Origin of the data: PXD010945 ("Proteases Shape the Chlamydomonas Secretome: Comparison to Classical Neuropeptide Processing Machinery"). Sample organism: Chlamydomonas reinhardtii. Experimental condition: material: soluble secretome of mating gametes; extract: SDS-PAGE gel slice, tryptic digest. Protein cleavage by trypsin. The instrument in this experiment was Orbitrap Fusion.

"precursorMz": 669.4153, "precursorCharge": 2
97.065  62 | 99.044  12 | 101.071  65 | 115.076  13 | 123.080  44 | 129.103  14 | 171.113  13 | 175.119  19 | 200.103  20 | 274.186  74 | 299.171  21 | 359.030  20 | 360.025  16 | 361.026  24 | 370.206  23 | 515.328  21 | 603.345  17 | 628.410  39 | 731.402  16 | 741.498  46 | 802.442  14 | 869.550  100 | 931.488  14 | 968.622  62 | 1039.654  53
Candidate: VAQAVQLLVAVAR (almost certain, 99%)
Modified residues: none
Elemental formula: C60H108N18O16
Theoretical neutral mass: 1336.8191 Da
Precursor error: -2.3 ppm
From protein: Uncharacterized protein (CHLRE_17g700250v5, A0A2K3CNV8)
Position in protein: 290-302
Organism: Chlamydomonas reinhardtii
Precursor neutral mass: 1336.816 Da
Order not shown by the fragments: V1-A2, V9-A12
Ion assignments: y1 (175.119) | y5 (515.328) | y6 (628.410) | y7 (741.498) | y8 (869.550) | y9 (968.622) | y10 (1039.654) | b2 (171.113) | b3 (299.171) | b4 (370.206) | int. AQ (200.103) | Imm-Q (101.071)